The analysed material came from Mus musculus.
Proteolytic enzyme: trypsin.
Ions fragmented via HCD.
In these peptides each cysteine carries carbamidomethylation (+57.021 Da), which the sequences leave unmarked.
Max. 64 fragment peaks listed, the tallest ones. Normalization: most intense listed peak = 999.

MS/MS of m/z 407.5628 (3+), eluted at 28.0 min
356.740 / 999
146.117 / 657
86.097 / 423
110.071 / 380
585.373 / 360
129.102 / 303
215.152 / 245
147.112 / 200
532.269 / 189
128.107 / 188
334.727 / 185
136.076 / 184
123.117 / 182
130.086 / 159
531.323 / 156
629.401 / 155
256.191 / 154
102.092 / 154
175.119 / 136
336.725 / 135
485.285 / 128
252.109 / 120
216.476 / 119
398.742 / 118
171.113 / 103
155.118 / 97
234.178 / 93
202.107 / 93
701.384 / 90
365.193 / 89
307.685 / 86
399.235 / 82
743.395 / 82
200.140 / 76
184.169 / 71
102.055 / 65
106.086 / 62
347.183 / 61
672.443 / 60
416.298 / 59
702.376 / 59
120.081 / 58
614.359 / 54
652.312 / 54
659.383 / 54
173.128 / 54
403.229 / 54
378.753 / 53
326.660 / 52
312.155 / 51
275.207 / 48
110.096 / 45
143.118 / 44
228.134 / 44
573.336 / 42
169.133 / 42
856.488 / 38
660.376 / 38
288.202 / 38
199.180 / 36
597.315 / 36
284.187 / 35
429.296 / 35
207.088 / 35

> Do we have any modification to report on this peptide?
No reportable modification.

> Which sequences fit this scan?
HNLIEVRPDK 99%

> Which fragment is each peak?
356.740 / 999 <n/a>
146.117 / 657 <n/a>
86.097 / 423 <Imm-L/I>
110.071 / 380 <Imm-H>
585.373 / 360 <n/a>
129.102 / 303 <y1-H2O>
215.152 / 245 <n/a>
147.112 / 200 <y1>
532.269 / 189 <n/a>
128.107 / 188 <n/a>
334.727 / 185 <n/a>
136.076 / 184 <n/a>
123.117 / 182 <n/a>
130.086 / 159 <y1-NH3>
531.323 / 156 <n/a>
629.401 / 155 <n/a>
256.191 / 154 <n/a>
102.092 / 154 <n/a>
175.119 / 136 <n/a>
336.725 / 135 <n/a>
485.285 / 128 <y8++>
252.109 / 120 <b2>
216.476 / 119 <n/a>
398.742 / 118 <n/a>
171.113 / 103 <n/a>
155.118 / 97 <n/a>
234.178 / 93 <n/a>
202.107 / 93 <n/a>
701.384 / 90 <n/a>
365.193 / 89 <b3>
307.685 / 86 <y5++>
399.235 / 82 <n/a>
743.395 / 82 <y6>
200.140 / 76 <n/a>
184.169 / 71 <n/a>
102.055 / 65 <Imm-E>
106.086 / 62 <n/a>
347.183 / 61 <b3-H2O>
672.443 / 60 <n/a>
416.298 / 59 <n/a>
702.376 / 59 <n/a>
120.081 / 58 <n/a>
614.359 / 54 <y5>
652.312 / 54 <n/a>
659.383 / 54 <n/a>
173.128 / 54 <n/a>
403.229 / 54 <n/a>
378.753 / 53 <n/a>
326.660 / 52 <n/a>
312.155 / 51 <n/a>
275.207 / 48 <n/a>
110.096 / 45 <n/a>
143.118 / 44 <n/a>
228.134 / 44 <n/a>
573.336 / 42 <n/a>
169.133 / 42 <n/a>
856.488 / 38 <y7>
660.376 / 38 <n/a>
288.202 / 38 <n/a>
199.180 / 36 <n/a>
597.315 / 36 <n/a>
284.187 / 35 <n/a>
429.296 / 35 <n/a>
207.088 / 35 <n/a>